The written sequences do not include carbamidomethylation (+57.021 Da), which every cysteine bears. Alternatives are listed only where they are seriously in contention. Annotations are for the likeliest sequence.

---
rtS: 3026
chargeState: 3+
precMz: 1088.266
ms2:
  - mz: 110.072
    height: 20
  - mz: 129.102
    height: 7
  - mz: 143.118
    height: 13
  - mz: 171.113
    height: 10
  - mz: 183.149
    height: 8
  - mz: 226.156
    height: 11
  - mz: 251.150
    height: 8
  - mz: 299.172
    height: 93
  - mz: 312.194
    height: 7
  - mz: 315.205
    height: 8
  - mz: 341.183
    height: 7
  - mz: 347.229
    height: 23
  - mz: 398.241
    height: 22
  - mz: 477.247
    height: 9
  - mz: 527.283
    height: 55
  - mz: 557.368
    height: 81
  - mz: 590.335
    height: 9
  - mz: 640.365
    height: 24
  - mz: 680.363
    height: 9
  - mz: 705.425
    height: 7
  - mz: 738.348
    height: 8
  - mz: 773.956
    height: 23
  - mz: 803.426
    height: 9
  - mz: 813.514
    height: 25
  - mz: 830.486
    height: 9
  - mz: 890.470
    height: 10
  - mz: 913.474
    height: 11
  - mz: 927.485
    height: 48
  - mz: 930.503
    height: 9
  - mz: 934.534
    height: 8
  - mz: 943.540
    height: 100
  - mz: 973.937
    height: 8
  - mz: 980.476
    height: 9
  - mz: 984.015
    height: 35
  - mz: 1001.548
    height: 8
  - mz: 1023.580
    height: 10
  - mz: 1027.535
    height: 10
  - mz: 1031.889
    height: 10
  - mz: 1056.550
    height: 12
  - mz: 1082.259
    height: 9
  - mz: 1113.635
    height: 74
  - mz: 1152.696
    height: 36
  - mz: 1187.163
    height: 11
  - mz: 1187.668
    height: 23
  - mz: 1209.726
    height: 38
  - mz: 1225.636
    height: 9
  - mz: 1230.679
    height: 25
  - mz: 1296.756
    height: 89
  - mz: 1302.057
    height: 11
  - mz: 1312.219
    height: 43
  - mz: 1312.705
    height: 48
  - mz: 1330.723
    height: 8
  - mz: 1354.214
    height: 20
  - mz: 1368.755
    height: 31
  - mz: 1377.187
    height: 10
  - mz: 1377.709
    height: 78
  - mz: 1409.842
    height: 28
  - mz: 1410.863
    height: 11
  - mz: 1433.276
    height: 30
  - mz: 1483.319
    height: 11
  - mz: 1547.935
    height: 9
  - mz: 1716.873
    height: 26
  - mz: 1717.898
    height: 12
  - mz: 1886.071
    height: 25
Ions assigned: 347.229 (y3), 557.368 (y5), 813.514 (y8), 1152.696 (y11), 1209.726 (y12), 1296.756 (y13), 1409.842 (y14), 705.425 (y14 2+), 773.956 (y15 2+), 830.486 (y16 2+), 1886.071 (y18), 943.540 (y18 2+), 1113.635 (y21 2+), 1187.163 (y22 2+), 1230.679 (y23 2+), 1312.219 (y24 2+), 1368.755 (y25 2+), 1433.276 (y26 2+), 171.113 (b2), 299.172 (b3), 398.241 (b4), 527.283 (b5), 640.365 (b6), 803.426 (b7), 890.470 (b8), 1377.709 (b12), 1716.873 (b15), 927.485 (b16 2+), 984.015 (b17 2+), 1027.535 (b18 2+), 1225.636 (b22 2+), 129.102 (y1-H2O), 934.534 (y18-H2O 2+), 680.363 (b12-H2O 2+), 143.118 (a2), 1082.259 (precursor-H2O 3+), 226.156 (int. PK), 251.150 (int. IH), 312.194 (int. PIT), 341.183 (int. PKD), 477.247 (int. PEIH), 590.335 (int. PEIHL), 110.072 (H immonium), 1187.668 (y22 2+ 13C)
First choice: GIQVEIYSFPKDPEIHLSGPLEAGKPITVK
Confidence in the match: 0.99
Calculated mass: 3261.7649 Da | Explained intensity: 84% | Bonds covered: 18 of 29 | Taxon: Homo sapiens | Precursor neutral mass: 3261.776 Da

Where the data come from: Source species: Homo sapiens. Cleaved with trypsin. Fragmentation = HCD.